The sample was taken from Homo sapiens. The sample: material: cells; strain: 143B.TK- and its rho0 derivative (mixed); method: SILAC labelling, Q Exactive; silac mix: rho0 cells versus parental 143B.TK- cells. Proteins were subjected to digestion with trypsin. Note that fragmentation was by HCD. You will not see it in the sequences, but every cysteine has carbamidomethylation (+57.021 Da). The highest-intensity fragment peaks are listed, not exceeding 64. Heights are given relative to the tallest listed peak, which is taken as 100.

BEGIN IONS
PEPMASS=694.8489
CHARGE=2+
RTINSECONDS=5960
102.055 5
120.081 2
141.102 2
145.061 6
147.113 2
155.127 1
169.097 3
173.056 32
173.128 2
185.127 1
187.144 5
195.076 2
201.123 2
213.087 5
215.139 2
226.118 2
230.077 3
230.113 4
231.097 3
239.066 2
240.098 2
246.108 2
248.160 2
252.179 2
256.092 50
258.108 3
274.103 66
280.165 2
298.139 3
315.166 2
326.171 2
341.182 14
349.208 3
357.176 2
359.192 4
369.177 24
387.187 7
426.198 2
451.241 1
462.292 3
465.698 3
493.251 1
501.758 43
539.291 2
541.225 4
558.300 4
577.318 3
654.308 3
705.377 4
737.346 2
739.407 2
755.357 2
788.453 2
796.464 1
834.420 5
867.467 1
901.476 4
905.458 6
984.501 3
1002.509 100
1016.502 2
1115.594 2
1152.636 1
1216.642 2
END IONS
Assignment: (+43.01)-ETLPAEQDLTTK
Probability correct: 99%
Modifications: carbamylation on the N-terminus
Chemical formula: C58H97N15O24
Calculated monoisotopic mass: 1387.6831 Da
Backbone bonds with an ion: 11 of 11
Residues the ladder does not order: none
Ion assignments: 147.113 y1 +K, 248.160 y2 +T, 349.208 y3 +T, 462.292 y4 +L, 577.318 y5 +D, 705.377 y6 +Q, 834.420 y7 +E, 905.458 y8 +A, 1002.509 y9 +P, 501.758 y9(2+), 1115.594 y10 +L, 558.300 y10(2+), 1216.642 y11 +T, 173.056 b1 +(+43.01)-E, 274.103 b2 +T, 387.187 b3 +L, 984.501 y9-H2O, 256.092 b2-H2O, 369.177 b3-H2O, 145.061 a1, 246.108 a2, 359.192 a3, 141.102 int. PA-CO, 169.097 int. PA, 187.144 int. TL-CO, 215.139 int. TL, 230.113 int. EQ-CO, 240.098 int. EQ-H2O, 258.108 int. EQ, 298.139 int. PAE, 357.176 int. QDL, 426.198 int. PAEQ, 541.225 int. PAEQD, 654.308 int. PAEQDL, 102.055 imm(E)